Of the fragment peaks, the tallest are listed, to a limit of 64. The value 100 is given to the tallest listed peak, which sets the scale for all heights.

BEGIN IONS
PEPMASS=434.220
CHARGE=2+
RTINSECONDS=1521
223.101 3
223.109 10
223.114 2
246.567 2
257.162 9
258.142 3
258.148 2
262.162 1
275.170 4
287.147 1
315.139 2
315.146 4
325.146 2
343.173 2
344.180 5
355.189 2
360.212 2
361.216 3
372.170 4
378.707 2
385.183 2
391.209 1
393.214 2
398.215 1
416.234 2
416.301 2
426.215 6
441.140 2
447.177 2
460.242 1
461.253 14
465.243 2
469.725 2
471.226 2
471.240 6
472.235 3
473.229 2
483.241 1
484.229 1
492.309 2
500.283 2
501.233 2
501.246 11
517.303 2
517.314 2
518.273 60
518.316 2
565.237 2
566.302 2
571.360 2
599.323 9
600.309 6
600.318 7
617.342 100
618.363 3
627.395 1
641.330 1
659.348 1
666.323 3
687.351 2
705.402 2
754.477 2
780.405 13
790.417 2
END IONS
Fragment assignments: 275.170 [y2]; 461.253 [y3]; 518.273 [y4]; 617.342 [y5]; 780.405 [y6]; 257.162 [y2-H2O]; 258.142 [y2-NH3]; 501.246 [y4-NH3]; 600.318 [y5-NH3]; 223.109 [a2]; 315.146 [internal-WQ]; 372.170 [internal-GWQ]
Interpretation: SYVGWQK, confident, 99%
Calculated monoisotopic mass: 866.4287 Da; Intensity explained: 67%; Backbone bonds with an ion: 5 of 6; Observed mass: 866.425 Da

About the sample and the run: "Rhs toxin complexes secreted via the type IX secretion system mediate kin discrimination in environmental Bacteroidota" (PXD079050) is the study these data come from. The sample under study is from Chryseobacterium nematophagum. Recorded for this sample: material: culture supernatant (secreted proteins); genotype: wild type; time: overnight culture; extract: TCA precipitation. Peptides were produced with trypsin as the protease. Acquisition was done on timsTOF HT.